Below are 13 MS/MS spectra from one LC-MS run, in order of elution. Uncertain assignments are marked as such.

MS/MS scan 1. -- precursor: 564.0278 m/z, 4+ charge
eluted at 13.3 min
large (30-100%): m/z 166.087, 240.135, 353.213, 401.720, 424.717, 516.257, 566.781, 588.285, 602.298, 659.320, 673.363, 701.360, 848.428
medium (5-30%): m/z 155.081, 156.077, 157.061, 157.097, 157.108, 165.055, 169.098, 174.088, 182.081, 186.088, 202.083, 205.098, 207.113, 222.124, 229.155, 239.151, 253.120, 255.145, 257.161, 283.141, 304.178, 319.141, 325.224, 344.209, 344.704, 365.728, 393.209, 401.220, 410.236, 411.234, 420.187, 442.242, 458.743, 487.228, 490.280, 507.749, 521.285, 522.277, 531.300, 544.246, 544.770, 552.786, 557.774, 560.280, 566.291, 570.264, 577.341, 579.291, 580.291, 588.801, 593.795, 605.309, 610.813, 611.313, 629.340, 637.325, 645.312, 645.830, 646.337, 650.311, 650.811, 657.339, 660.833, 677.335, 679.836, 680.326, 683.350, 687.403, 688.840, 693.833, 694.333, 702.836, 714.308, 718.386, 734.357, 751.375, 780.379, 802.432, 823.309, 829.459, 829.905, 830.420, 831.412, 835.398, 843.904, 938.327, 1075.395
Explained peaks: y1 +F = 166.087, y2 +S = 253.120, y5 +KQG = 566.291, y7 +GQ = 751.375, y8 +P = 848.428, y8(2+) = 424.717, y19(3+) = 650.311, b2 +RF = 304.178, b5 +VGA = 531.300, b6 +R = 687.403, b6(2+) = 344.209, b7 +N[Deamidated] = 802.432, b7(2+) = 401.720, b8(2+) +N = 458.743, b9(2+) +D = 516.257, b10(2+) +T = 566.781, b11(2+) +A = 602.298, b12(2+) +N = 659.320, b13(2+) +S = 702.836, b16(2+) +PGQ = 843.904, y4-H2O = 420.187, y6-NH3 = 677.335, y7-NH3 = 734.357, y8-H2O = 830.420, b4-NH3(2+) = 222.124, b7-NH3(2+) = 393.209, b10-H2O(2+) = 557.774, b12-NH3(2+) = 650.811, b13-H2O(2+) = 693.833, b16-NH3(2+) = 835.398, internal PG = 155.081, internal VG = 157.097, internal NS-CO = 174.088, internal AN = 186.088, internal NS = 202.083, internal QK = 257.161, internal PGQ = 283.141, internal PGQK = 411.234, internal GQKQ = 442.242, b13-H2O(2+) 13C = 694.333
Rank 1: RFVGARN[Deamidated]NDTANSPGQKQGSF isolated at M+1
Reliability: probable
Runners-up: RFVGARNN[Deamidated]DTANSPGQKQGSF isolated at M+1 (outside chance)
Mods: deamidation on N7; Elemental formula: C94H146N32O33; Explained intensity: 51%; Source protein: Putative Vitamin B12 transporter BtuB (NITMOv2_1830, A0A0K2GBC1); Position in protein: 604-624; Protein's organism: Nitrospira moscoviensis

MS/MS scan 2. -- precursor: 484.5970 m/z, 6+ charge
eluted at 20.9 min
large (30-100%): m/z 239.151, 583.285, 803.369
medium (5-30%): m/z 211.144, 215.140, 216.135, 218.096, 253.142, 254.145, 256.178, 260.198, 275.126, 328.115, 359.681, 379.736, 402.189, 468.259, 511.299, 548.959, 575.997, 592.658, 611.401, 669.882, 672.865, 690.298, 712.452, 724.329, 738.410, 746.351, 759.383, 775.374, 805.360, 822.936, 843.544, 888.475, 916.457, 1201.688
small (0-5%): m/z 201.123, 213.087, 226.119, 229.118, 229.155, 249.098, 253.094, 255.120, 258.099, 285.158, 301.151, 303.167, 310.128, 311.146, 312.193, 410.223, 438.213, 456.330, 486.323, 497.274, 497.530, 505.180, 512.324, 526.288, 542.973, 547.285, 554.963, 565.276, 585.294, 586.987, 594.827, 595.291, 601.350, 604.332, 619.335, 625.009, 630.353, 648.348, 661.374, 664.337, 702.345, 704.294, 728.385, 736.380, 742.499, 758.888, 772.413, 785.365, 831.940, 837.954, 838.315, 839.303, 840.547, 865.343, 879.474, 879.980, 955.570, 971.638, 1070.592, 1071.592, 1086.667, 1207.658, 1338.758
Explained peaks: y2 +KL = 260.198, y6 = 742.499, y7 +T = 843.544, y8 +K = 971.638, y8(2+) = 486.323, y9 +D = 1086.667, y10 +D = 1201.688, y10(2+) = 601.350, y11 +H = 1338.758, y11(2+) = 669.882, y12(2+) +H = 738.410, y14(2+) +AQ = 837.954, y15(2+) +T = 888.475, y15(3+) = 592.658, y16(3+) +I = 630.353, b2 +VR = 256.178, b4 +PD = 468.259, b5 +D = 583.285, b6 +Y = 746.351, b7 +G = 803.369, b7(2+) = 402.189, b8 +I = 916.457, y11-NH3(2+) = 661.374, y15-H2O(2+) = 879.474, b2-NH3 = 239.151, b4-NH3(2+) = 226.119, b5-H2O = 565.276, b7-H2O = 785.365, a7 = 775.374, internal TV = 201.123, internal IP = 211.144, internal PD = 213.087, internal IT = 215.140, internal HD = 253.094, internal HH = 275.126, internal TAQ = 301.151, internal PIT = 312.193, internal PDD = 328.115, internal TAQH = 438.213, internal HHDD = 505.180, internal PITAQH = 648.348, y15-H2O(2+) 13C = 879.980
Rank 1: VRPDDYGIPITAQHHDDKTVRNIKL isolated at M+1
Reliability: secure
Mods: none; Elemental formula: C127H205N39O39; Explained intensity: 56%; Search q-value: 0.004; Source protein: Putative Nitrite oxidoreductase, alpha subunit (NITMOv2_4538, A0A0K2GJY5); Position in protein: 864-888; Protein's organism: Nitrospira moscoviensis

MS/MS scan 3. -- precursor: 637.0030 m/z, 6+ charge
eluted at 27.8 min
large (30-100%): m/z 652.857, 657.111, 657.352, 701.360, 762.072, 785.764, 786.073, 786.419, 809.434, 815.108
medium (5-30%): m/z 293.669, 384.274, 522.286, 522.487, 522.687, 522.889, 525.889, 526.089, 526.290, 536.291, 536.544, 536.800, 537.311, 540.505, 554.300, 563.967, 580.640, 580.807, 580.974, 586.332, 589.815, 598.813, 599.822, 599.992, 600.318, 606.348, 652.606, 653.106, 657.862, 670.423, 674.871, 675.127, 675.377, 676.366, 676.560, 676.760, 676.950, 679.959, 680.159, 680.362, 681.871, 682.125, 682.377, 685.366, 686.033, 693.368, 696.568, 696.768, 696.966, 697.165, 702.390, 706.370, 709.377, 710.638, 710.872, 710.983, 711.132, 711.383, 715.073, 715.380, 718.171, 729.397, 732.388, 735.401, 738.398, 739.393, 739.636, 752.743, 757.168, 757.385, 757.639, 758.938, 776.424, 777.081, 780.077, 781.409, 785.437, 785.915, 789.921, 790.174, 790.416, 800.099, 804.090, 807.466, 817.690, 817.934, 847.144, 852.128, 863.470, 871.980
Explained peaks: b3 +RVK = 384.274, b5 +SD = 586.332, b5(2+) = 293.669, b6 +D = 701.360, b12(2+) = 735.401, b19(3+) = 738.398, b20(3+) +A = 762.072, b21(3+) +A = 785.764, b22(3+) +A = 809.434, b23(3+) +K = 852.128
Rank 1: RVKSDDLERKLETARQESAAAAKAVDDANKQM[Oxidation]AAL isolated at M+1
Reliability: outside chance

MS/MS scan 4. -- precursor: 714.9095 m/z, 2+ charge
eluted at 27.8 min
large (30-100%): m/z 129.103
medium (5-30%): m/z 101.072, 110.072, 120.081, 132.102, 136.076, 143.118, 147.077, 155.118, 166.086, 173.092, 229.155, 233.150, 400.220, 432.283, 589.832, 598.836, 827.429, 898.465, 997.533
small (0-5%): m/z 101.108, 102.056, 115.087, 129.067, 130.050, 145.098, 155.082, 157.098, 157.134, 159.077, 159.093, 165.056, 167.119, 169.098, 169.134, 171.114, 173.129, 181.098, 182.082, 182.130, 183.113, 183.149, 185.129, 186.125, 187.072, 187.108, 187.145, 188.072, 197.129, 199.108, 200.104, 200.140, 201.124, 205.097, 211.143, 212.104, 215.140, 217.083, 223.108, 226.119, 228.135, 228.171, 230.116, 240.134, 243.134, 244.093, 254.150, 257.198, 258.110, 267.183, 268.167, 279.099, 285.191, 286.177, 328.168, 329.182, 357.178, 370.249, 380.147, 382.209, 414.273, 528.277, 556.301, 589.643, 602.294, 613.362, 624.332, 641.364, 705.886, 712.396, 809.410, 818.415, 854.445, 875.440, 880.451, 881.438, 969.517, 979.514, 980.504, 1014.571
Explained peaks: y1 +L = 132.102, y2 +T = 233.150, y4 +KA = 432.283, b2 +KG = 186.125, b3 +V = 285.191, b4 +N[Deamidated] = 400.220, b5 +Q = 528.277, b6 +L = 641.364, b7 +A = 712.396, b8 +D = 827.429, b9 +A = 898.465, b10 +V = 997.533, b12(2+) +KA = 598.836, y2-H2O = 215.140, y3-H2O = 286.177, y4-H2O = 414.273, b2-NH3 = 169.098, b3-H2O = 267.183, b3-NH3 = 268.167, b4-H2O = 382.209, b6-NH3 = 624.332, b8-H2O = 809.410, b9-H2O = 880.451, b9-NH3 = 881.438, b10-H2O = 979.514, b10-NH3 = 980.504, b12-H2O(2+) = 589.832, a1 = 101.108, a3 = 257.198, internal ADA = 258.110, internal N[Deamidated]QL = 357.178, Imm-Q = 101.072
Rank 1: KGVN[Deamidated]QLADAVKATL
Reliability: secure
Mods: deamidation on N4; Elemental formula: C62H109N17O21; Explained intensity: 31%; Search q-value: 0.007; Source protein: Chaperonin GroEL (groEL, A0A0K2G9S5); Position in protein: 17-30; Protein's organism: Nitrospira moscoviensis

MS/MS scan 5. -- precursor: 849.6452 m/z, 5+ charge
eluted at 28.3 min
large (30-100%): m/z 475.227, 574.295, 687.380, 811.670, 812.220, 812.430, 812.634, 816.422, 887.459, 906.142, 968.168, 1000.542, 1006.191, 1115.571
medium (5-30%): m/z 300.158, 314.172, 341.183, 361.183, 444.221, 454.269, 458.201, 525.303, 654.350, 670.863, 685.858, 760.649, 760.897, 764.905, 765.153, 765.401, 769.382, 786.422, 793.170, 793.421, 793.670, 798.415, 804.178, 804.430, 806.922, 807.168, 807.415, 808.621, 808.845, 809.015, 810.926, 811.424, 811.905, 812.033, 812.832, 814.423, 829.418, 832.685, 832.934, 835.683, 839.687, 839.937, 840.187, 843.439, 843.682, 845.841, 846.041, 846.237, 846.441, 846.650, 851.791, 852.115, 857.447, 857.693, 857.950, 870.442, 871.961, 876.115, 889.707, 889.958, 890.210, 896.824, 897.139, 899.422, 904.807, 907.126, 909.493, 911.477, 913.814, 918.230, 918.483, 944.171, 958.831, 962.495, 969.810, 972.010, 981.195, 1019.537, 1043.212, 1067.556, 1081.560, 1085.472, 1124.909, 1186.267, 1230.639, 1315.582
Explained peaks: y3 +ADR = 361.183, y4 +N = 475.227, y5 +V = 574.295, y6 +I = 687.380, y7 +E = 816.422, y8 +A = 887.459, y9 +L = 1000.542, y10 +D = 1115.571, y12(2+) +PK = 670.863, y36(5+) = 812.033, b4 = 444.221, b7 +PVE = 769.382, b12 = 1315.582, b24(3+) = 876.115, b25(3+) +L = 913.814, b26(3+) +Y = 968.168, b28(3+) +PK = 1043.212, b29(3+) +D = 1081.560, y4-NH3 = 458.201, y7-H2O = 798.415, precursor-NH3(5+) = 845.841, internal DLA = 300.158, internal LAE = 314.172, internal PKD = 341.183, internal PKDL = 454.269, internal PKDLA = 525.303, internal PKDLAE = 654.350, precursor-NH3(5+) 13C = 846.041, precursor-NH3(5+) 13C2 = 846.237, precursor-NH3(5+) 13C3 = 846.441
Rank 1: ADTRPVESNDTEAGKSSNRRIEIVLYPKDLAEIVNADR isolated at M+2
Reliability: probable
Mods: none; Elemental formula: C179H297N55O64; Explained intensity: 48%; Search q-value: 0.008; Source protein: OmpA-like domain-containing protein (NITMOv2_2507, A0A0K2GD97); Position in protein: 476-513; Protein's organism: Nitrospira moscoviensis

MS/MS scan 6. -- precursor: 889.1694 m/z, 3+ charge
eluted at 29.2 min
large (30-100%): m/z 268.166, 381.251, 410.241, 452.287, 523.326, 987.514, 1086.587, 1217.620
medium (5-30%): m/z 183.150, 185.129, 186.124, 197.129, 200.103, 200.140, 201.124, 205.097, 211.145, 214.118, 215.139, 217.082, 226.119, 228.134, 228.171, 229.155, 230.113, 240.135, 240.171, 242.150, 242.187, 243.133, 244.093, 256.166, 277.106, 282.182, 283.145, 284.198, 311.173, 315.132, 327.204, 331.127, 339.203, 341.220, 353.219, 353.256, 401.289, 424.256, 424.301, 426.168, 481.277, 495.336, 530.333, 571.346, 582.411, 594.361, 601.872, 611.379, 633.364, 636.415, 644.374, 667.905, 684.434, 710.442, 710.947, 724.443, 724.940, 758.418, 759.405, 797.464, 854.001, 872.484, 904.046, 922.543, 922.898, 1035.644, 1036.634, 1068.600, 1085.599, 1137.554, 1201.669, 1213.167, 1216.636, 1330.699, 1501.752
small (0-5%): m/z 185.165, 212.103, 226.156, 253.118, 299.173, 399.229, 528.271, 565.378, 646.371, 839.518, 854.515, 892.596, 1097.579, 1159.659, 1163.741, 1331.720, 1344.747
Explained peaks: y3 +RLL = 401.289, y4 +E = 530.333, y5 +N = 644.374, y6 +N[Deamidated] = 759.405, y7 +L = 872.484, y8 +D = 987.514, y9 +V = 1086.587, y10 +M = 1217.620, y11 +I = 1330.699, y13 +GN = 1501.752, b2 +IK = 242.187, b5 +ALR = 582.411, b9 = 1035.644, b10 +K = 1163.741, b12(2+) +GN = 667.905, b13(2+) +I = 724.443, b5-NH3 = 565.378, b8-NH3(2+) = 452.287, b11-H2O(2+) = 601.872, b21-H2O(2+) = 1201.669, internal PQI = 339.203, b13(2+) 13C = 724.940
Rank 1: IKALRPQIDKGNIMVDLN[Deamidated]NERLL isolated at M+1
Reliability: probable
Mods: deamidation on N18; Elemental formula: C116H202N34O35S; Explained intensity: 28%; Source protein: Putative Outer membrane protein, OmpA/MotB family (NITMOv2_0198, A0A0K2G6R5); Position in protein: 277-299; Protein's organism: Nitrospira moscoviensis

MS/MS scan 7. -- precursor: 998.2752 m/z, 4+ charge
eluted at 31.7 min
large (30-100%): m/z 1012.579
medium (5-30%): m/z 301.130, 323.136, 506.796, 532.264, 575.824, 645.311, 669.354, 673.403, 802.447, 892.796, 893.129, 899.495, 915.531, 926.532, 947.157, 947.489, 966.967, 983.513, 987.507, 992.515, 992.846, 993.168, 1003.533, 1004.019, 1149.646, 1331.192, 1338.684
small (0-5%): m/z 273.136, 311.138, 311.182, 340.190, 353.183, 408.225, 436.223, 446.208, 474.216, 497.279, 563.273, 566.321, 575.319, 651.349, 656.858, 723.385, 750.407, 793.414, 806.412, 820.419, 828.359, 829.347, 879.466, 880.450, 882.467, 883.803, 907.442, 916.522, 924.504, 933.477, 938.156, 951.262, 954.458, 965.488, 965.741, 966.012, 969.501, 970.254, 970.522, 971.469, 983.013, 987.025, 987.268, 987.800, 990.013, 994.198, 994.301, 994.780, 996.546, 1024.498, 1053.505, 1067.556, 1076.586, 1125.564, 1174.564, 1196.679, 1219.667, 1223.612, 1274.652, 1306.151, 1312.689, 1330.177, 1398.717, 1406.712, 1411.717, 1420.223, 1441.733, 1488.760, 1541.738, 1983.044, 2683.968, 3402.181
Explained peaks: y6 = 673.403, y7 +E = 802.447, y8 +I = 915.531, y9 +P = 1012.579, y9(2+) = 506.796, y10 +H = 1149.646, y10(2+) = 575.319, y11 +Y = 1312.689, y11(2+) = 656.858, y12 +E = 1441.733, y18 = 1983.044, b5 = 497.279, b7 +PE = 723.385, b17(2+) = 1003.533, b17(3+) = 669.354, b18(2+) +Q = 1067.556, b24(2+) = 1338.684, b24(3+) = 892.796, b25(2+) +Y = 1420.223, b25(3+) = 947.157, b26(2+) +H = 1488.760, b26(3+) = 992.846, y10-H2O(2+) = 566.321, y18-H2O(2+) = 983.013, y18-NH3(2+) = 983.513, b7-H2O(2+) = 353.183, b24-NH3(2+) = 1330.177, b25-NH3(2+) = 1411.717, internal YH-CO = 273.136, internal YH = 301.130, internal PGR = 311.182, internal PIE = 340.190, y10(2+) 13C = 575.824, b24(3+) 13C = 893.129, b25(3+) 13C = 947.489
Rank 1: SVPGRPENTRLPRWPFDQATAGLEYHPIETARVNL isolated at M+2
Reliability: probable
Mods: none; Elemental formula: C178H275N53O52; Explained intensity: 55%; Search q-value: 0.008; Source protein: Putative Vitamin B12 transporter BtuB (NITMOv2_1830, A0A0K2GBC1); Position in protein: 567-601; Protein's organism: Nitrospira moscoviensis

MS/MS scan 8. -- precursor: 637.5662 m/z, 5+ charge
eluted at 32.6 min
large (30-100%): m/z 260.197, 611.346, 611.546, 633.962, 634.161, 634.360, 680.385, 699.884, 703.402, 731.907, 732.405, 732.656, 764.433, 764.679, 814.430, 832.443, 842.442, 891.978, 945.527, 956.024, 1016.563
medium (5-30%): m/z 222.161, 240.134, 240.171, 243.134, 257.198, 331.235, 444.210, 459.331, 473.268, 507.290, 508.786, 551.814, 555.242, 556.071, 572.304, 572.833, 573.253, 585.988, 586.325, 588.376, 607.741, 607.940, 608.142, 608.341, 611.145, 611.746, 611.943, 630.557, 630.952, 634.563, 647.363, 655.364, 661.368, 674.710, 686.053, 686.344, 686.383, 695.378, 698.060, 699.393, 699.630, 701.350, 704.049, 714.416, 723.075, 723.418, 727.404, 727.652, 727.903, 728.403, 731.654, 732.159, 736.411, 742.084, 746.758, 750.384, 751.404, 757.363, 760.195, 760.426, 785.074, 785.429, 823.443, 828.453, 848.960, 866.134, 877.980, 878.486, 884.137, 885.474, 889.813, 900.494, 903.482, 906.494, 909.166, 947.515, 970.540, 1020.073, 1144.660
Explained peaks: y2 +KL = 260.197, y3 +A = 331.235, y4 +K = 459.331, y5 +E = 588.376, y6 +D = 703.402, y7 +E = 832.443, y8 +L = 945.527, y8(2+) = 473.268, y9 +A = 1016.563, y9(2+) = 508.786, y10 +K = 1144.660, y10(2+) = 572.833, y28(5+) = 611.746, b2 +KK = 257.198, b16(2+) = 878.486, b16(3+) = 585.988, b18(2+) +AL = 970.540, b18(3+) = 647.363, b19(2+) +V = 1020.073, b19(3+) = 680.385, b21(3+) +KA = 746.758, y7-H2O = 814.430, b2-NH3 = 240.171, b12-H2O(2+) = 634.360, precursor-NH3(5+) = 633.962, internal DEKA = 444.210, b16(3+) 13C = 586.325, y28(5+) 13C = 611.943, precursor-NH3(5+) 13C = 634.161
Rank 1: KKSSAGELERAKRQADALVKALEDEKAKL isolated at M+1
Reliability: probable
Mods: none; Elemental formula: C136H240N42O45; Explained intensity: 34%; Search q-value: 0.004; Source protein: OmpA-like domain-containing protein (NITMOv2_2507, A0A0K2GD97); Position in protein: 36-64; Protein's organism: Nitrospira moscoviensis

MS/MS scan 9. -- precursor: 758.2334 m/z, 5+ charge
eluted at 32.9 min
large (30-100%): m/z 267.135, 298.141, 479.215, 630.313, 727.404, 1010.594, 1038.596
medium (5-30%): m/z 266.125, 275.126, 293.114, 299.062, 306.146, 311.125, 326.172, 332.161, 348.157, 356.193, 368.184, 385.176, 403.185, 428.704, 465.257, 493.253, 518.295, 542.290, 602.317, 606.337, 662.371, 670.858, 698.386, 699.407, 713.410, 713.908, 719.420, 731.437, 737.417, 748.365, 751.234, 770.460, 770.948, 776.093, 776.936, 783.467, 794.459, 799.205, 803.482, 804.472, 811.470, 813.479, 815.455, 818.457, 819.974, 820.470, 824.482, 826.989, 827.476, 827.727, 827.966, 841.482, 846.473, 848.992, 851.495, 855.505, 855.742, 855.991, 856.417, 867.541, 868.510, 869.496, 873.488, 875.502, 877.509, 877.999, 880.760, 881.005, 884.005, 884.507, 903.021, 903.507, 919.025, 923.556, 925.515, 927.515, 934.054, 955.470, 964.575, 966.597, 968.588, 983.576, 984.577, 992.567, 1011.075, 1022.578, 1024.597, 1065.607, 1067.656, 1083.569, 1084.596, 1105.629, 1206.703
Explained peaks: y2 +TF = 267.135, y3 +T = 368.184, y7 = 851.495, y8 +L = 964.575, y13(2+) = 731.437, y15(2+) +DD = 846.473, y16(2+) +I = 903.021, y18(2+) +SK = 1010.594, b3 +VQQ = 356.193, b4 +H = 493.253, b5 +H = 630.313, b7 +PE = 856.417, b7(2+) = 428.704, b8 +V = 955.470, b9 +K = 1083.569, b9(2+) = 542.290, b10(2+) +K = 606.337, b11(2+) +E = 670.858, b12(2+) +I = 727.404, b13(2+) +V = 776.936, b13(3+) = 518.295, b15(2+) +TI = 884.005, b16(2+) +S = 927.515, b19(2+) +KID = 1105.629, b19(3+) = 737.417, b21(3+) +DK = 818.457, b15-NH3(2+) = 875.502, a4 = 465.257, a5 = 602.317, internal PEV = 326.172, internal QHH = 403.185, b15(2+) 13C = 884.507
Rank 1: VQQHHPEVKKEIVTISKIDDKVGGRLKEIITTF isolated at M+1
Reliability: secure
Mods: none; Elemental formula: C170H285N47O50; Explained intensity: 43%; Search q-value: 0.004; Source protein: ATP synthase subunit alpha (atpA, A0A0K2G725); Position in protein: 464-496; Protein's organism: Nitrospira moscoviensis

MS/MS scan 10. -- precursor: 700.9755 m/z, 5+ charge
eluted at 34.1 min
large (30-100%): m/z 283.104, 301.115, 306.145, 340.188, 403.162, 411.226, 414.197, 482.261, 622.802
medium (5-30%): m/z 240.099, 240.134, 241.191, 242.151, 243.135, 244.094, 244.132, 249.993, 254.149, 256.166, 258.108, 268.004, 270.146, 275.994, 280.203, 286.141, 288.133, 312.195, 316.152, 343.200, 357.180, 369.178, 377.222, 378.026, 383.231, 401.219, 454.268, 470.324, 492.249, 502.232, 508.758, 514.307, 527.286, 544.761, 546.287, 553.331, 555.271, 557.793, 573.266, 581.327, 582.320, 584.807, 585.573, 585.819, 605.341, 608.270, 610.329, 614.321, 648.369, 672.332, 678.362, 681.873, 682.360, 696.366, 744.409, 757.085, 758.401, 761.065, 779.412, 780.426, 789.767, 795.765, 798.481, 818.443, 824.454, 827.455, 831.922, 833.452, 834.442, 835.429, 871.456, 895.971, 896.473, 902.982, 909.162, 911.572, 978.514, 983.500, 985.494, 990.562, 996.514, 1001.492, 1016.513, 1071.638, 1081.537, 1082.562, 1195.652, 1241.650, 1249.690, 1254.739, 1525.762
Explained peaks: y2 +TW = 306.145, y9 = 1001.492, b7 = 672.332, b10 +KES = 1016.513, b10(2+) = 508.758, b12(2+) +PM = 622.802, b15 +PAI = 1525.762, b16(2+) +H = 831.922, b17(2+) +K = 895.971, b23(3+) = 795.765, b24(2+) +L = 1249.690, b24(3+) = 833.452, y2-H2O = 288.133, y3-H2O = 403.162, y4-H2O = 502.232, y5-H2O = 573.266, y9-H2O = 983.500, y18-H2O(2+) = 978.514, b6-H2O(2+) = 270.146, internal AAV = 242.151, internal LAA = 256.166, internal AVD = 286.141, internal VDT = 316.152, internal LPE = 340.188, internal AAVD = 357.180, internal KGTN = 401.219, internal PELA = 411.226, internal PELAA = 482.261, internal PELAAV = 581.327, b17(2+) 13C = 896.473
Rank 1: GVKGTNDKESPMPAIHKPPISLSLPELAAVDTW isolated at M+2
Reliability: probable
Mods: none; Elemental formula: C157H252N40O48S; Explained intensity: 40%; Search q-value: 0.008; Source protein: Putative dihem cytochrome c (NITMOv2_3642, A0A0K2GGR8); Position in protein: 246-278; Protein's organism: Nitrospira moscoviensis

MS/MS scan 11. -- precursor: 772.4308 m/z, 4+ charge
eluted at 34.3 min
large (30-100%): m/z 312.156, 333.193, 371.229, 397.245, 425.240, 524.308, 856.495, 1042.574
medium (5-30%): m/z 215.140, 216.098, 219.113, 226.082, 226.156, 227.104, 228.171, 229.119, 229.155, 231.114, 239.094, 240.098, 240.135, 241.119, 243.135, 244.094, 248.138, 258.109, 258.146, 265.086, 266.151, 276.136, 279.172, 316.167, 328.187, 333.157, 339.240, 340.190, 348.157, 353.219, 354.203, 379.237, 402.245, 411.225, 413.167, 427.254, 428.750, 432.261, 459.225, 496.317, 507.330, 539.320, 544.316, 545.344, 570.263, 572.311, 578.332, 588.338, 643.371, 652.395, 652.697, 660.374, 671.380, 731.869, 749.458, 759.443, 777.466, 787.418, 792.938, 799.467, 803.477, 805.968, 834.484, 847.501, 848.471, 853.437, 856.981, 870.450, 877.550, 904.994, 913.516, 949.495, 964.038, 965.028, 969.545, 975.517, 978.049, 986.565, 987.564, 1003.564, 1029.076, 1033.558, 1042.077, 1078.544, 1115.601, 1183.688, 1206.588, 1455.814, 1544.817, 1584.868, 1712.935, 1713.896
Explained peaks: y2 +KW = 333.193, y3 +V = 432.261, y4 +I = 545.344, y5 +D = 660.374, y6 +V = 759.443, y7 +P = 856.495, y7(2+) = 428.750, y8 +F = 1003.564, b2 +KE = 258.146, b3 +L = 371.229, b5 +PA = 539.320, b7 +PI = 749.458, b8 +K = 877.550, b13(2+) = 777.466, b14(2+) +G = 805.968, b16(2+) +TN = 913.516, b17(2+) +E = 978.049, b18(2+) +Q = 1042.077, b19(2+) +F = 1115.601, y2-NH3 = 316.167, b2-H2O = 240.135, b2-NH3 = 241.119, b3-H2O = 353.219, b3-NH3 = 354.203, b15-H2O(2+) = 847.501, b18-NH3(2+) = 1033.558, internal PAP = 266.151, internal PVD = 312.156, internal VDI = 328.187, internal PIK = 339.240, internal ELP = 340.190, internal LPAP = 379.237, internal ELPA = 411.225, internal PVDI = 425.240, internal VDIV = 427.254, internal FPVD = 459.225, internal PAPIK = 507.330, internal PVDIV = 524.308, b18(2+) 13C = 1042.574
Rank 1: KELPAPIKPRYLFGTNEQFPVDIVKW isolated at M+1
Reliability: secure
Mods: none; Elemental formula: C148H225N35O37; Explained intensity: 61%; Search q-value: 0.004; Source protein: Putative Nitrite oxidoreductase, cytochrome c containing membrane subunit (NITMOv2_3640, A0A0K2GHE3); Position in protein: 431-456; Protein's organism: Nitrospira moscoviensis

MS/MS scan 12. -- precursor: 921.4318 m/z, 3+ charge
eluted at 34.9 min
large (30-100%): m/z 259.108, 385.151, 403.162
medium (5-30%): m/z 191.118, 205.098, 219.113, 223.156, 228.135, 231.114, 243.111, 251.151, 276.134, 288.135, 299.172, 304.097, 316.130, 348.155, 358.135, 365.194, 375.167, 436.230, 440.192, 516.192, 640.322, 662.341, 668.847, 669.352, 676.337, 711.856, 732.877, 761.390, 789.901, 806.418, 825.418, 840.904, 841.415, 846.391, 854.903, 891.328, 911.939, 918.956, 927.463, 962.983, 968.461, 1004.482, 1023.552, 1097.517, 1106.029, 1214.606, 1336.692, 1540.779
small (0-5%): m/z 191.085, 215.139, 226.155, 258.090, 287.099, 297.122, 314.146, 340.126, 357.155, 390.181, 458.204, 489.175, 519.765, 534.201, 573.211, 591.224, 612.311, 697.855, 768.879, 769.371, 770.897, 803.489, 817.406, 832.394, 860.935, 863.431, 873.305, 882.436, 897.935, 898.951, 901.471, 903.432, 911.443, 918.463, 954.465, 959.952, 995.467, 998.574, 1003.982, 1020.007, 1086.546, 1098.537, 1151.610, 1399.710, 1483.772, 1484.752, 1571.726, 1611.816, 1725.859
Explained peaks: y1 +W = 205.098, y3 +NA = 390.181, y5 +HI = 640.322, y8 +RNL = 1023.552, y9 +Q = 1151.610, y11 +GQ = 1336.692, y11(2+) = 668.847, y12 +F = 1483.772, y13 +G = 1540.779, y13(2+) = 770.897, y14 +A = 1611.816, y14(2+) = 806.418, y15 +N = 1725.859, y15(2+) = 863.431, y16(2+) +A = 898.951, y17(2+) +G = 927.463, y18(2+) +A = 962.983, y19(2+) +N = 1020.007, y21(2+) +GD = 1106.029, b2 +QF = 276.134, y17-NH3(2+) = 918.956, y18-NH3(2+) = 954.465, y21-NH3(2+) = 1097.517, b2-NH3 = 259.108, b3-NH3 = 316.130, b4-NH3 = 403.162, b5-NH3 = 534.201, b6-NH3 = 591.224, b9-NH3 = 891.328, internal NAG = 243.111, internal GDN = 287.099, internal INA = 299.172, internal MGD = 304.097, internal GQQ = 314.146, internal GDNA = 358.135, internal NLH = 365.194, internal HINA = 436.230, y11(2+) 13C = 669.352
Rank 1: QFGSMGDNAGANAGFGQQRNLHINAW isolated at M+1
Reliability: secure
Mods: none; Elemental formula: C118H173N39O37S; Explained intensity: 40%; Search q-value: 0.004; Source protein: Alginate export domain-containing protein (NITMOv2_4425, A0A0K2GIM6); Position in protein: 366-391; Protein's organism: Nitrospira moscoviensis

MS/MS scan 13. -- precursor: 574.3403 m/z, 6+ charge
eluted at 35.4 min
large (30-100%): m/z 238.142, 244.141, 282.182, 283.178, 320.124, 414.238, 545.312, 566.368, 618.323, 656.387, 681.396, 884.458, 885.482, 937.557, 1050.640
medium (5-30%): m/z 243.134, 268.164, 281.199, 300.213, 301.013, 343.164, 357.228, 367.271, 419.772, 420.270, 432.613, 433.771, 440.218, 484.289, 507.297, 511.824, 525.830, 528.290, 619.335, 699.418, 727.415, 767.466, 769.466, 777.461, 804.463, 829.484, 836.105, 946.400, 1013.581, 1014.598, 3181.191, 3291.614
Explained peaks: y2 +DW = 320.124, y5 +GKL = 618.323, y8 +GPL = 885.482, y9 +K = 1013.581, y9(2+) = 507.297, b2 +SR = 244.141, b3 +I = 357.228, b5 +GN = 528.290, b6 +K = 656.387, b8(2+) +PI = 433.771, b9 +A = 937.557, b10 +I = 1050.640, b10(2+) = 525.830, internal IPG = 268.164, internal PIA = 282.182, internal KGP = 283.178, internal GGVE = 343.164, internal GKLD = 414.238, internal PGGVE = 440.218
Rank 1: SRIGNKPIAIPGGVEVKVAGPTVSVKGPLGKLDW isolated at M+1
Reliability: probable
Mods: none; Elemental formula: C157H263N43O43; Explained intensity: 50%; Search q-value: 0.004; Source protein: Large ribosomal subunit protein uL6 (rplF, A0A0K2G9V7); Position in protein: 2-35; Protein's organism: Nitrospira moscoviensis

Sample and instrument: Sample: Nitrospira moscoviensis. Conditions of this sample: strain: M-1; genome: NZ_CP011801.1; material: cells; medium: NOB mineral salts medium with nitrite; setting: membrane bioreactor, steady state; extract: membrane protein fraction (DDM solubilised). The peptides come from proteins digested with chymotrypsin. Instrument of acquisition: Q Exactive.